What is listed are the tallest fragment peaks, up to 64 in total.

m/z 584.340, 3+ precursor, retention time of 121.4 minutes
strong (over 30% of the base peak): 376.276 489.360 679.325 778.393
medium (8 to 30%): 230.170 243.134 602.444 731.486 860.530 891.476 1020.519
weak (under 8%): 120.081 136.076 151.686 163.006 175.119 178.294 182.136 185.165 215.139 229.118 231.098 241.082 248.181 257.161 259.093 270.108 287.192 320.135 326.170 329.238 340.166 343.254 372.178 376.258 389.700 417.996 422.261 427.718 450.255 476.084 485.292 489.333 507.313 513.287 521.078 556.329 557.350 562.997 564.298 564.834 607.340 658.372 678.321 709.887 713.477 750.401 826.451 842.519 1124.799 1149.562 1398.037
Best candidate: [TMT6plex]-GYNDVIEELLK[TMT6plex]
Confidence: 99%
Close rivals: n/a
Elemental formula: C74[13C]8H133N15[15N]2O24; Explained intensity: 79%; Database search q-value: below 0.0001; Protein's organism: Mus musculus
Ions assigned: 376.276 y1 | 489.360 y2 | 602.444 y3 | 731.486 y4 | 860.530 y5 | 287.192 b1 | 450.255 b2 | 564.298 b3 | 679.325 b4 | 778.393 b5 | 891.476 b6 | 1020.519 b7 | 1149.562 b8 | 713.477 y4-18 | 842.519 y5-18 | 422.261 a2 | 750.401 a5 | 215.139 int(IE-28) | 231.098 int(EE-28) | 241.082 int(EE-18) | 243.134 int(IE) | 259.093 int(EE) | 372.178 int(IEE) | 136.076 Y immonium | 230.170 tag ion

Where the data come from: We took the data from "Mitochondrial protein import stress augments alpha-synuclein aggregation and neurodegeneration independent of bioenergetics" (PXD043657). In terms of species, the sample is from Mus musculus. Triton X-100 insoluble spinal cord fraction, EasyPep trypsin/Lys-C digestion, TMT labelling, pooled, high-pH reversed-phase fractionation into 8 fractions, 135 min nanoLC gradient, Orbitrap Fusion Lumos, MS2 at 50k resolution. The sample: material: spinal cord, Triton X-100 insoluble fraction; extract: 0.5% Triton X-100 insoluble fraction. The peptides come from proteins digested with trypsin. Tandem mass spectra were obtained on Orbitrap Fusion Lumos.